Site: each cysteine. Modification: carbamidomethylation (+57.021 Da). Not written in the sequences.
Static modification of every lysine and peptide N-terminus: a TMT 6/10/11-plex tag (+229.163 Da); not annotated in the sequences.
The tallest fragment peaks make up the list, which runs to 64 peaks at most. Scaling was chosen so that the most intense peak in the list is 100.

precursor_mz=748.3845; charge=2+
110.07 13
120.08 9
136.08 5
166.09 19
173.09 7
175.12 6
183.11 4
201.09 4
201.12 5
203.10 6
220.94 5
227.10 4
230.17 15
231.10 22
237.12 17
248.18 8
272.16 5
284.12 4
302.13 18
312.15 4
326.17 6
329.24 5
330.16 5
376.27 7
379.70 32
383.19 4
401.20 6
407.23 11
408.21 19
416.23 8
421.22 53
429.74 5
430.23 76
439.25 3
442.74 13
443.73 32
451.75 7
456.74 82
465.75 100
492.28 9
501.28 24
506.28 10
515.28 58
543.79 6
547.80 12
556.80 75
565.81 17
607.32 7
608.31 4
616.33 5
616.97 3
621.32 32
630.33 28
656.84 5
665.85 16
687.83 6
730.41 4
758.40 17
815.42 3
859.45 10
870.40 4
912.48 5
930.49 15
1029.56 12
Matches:
- VYEHTAVTEAF [99%]
Formula: C66[13C]4H103N14[15N]O21
Calculated monoisotopic mass: 1494.7557 Da
Matched intensity: 76%
Backbone bonds with an ion: 8 of 10
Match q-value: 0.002
Protein: Iron-sulfur cluster carrier protein (DQK91_17290, A0A6P1ZEL3)
Protein's organism: Oceanidesulfovibrio marinus
Cleavage: one end was not made by the enzyme
Peak identities:
110.07 H immonium
120.08 F immonium
136.08 Y immonium
166.09 y1
173.09 internal TA
183.11 internal VT-H2O
201.09 internal EA
201.12 internal VT
203.10 internal TE-CO
230.17 whole tag
231.10 internal TE
237.12 y2
272.16 internal TAV
284.12 internal TEA-H2O
302.13 internal TEA
312.15 internal VTE-H2O
329.24 b1
330.16 internal VTE
401.20 internal AVTE
421.22 b5-H2O²⁺
430.23 b5²⁺
456.74 b6-H2O²⁺
465.75 b6²⁺
506.28 b7-H2O²⁺
515.28 b7²⁺
556.80 b8-H2O²⁺
565.81 b8²⁺
621.32 b9-H2O²⁺
630.33 b9²⁺
656.84 b10-H2O²⁺
665.85 b10²⁺
730.41 a4
758.40 b4
859.45 b5
912.48 b6-H2O
930.49 b6
1029.56 b7

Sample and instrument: The sample was taken from Oceanidesulfovibrio marinus. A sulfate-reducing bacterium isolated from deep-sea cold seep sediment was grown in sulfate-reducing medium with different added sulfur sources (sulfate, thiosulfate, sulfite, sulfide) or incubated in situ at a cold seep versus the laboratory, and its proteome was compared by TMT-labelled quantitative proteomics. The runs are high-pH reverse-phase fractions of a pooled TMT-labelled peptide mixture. For digestion, trypsin was used. Instrument: Q Exactive Plus, HCD.